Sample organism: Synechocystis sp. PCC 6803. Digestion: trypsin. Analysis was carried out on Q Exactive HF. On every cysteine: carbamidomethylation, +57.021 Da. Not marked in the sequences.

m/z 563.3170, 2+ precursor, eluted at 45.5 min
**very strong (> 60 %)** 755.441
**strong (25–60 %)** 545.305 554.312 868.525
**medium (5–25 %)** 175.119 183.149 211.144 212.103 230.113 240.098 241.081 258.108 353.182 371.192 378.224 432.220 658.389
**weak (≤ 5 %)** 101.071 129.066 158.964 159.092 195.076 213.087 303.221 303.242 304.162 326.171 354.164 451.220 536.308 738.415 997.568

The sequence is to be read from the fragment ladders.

Precursor m/z 563.3170 at 2+ works out to 1124.619 Da neutral mass.

Series: y; read from: C-terminus; start: water plus a proton (19.018):
y1 175.119: +156.101 = R
y2 304.162: +129.043 = E
y3 432.220: +128.058 = Q
y4 545.305: +113.085 = L/I
y5 658.389: +113.084 = L/I
y6 755.441: +97.052 = P
y7 868.525: +113.084 = L/I
y8 997.568: +129.043 = E
Final y -> MH+: 128.06 = Q

b series, read from the N-terminus, beginning at a proton (1.007):
b2 258.108: +257.101 = a gap that could be A + W, or C(+57.02) + P, or E + Q
b3 371.192: +113.084 = L/I

The peptide QELPILQER is the match, with a theoretical mass of 1124.619 Da. These steps cannot tell L from I.

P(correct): 99%
Peak identities:
y_1 175.119
y_2 304.162
y_3 432.220
y_4 545.305
y_5 658.389
y_6 755.441
y_6++ 378.224
y_7 868.525
y_8 997.568
b_2 258.108
b_3 371.192
y_6-NH3 738.415
b_2-H2O 240.098
b_2-NH3 241.081
b_3-H2O 353.182
b_3-NH3 354.164
b_4-NH3 451.220
a_1 101.071
a_2 230.113
precursor-H2O++ 554.312
int(LP-CO) 183.149
int(LP) 211.144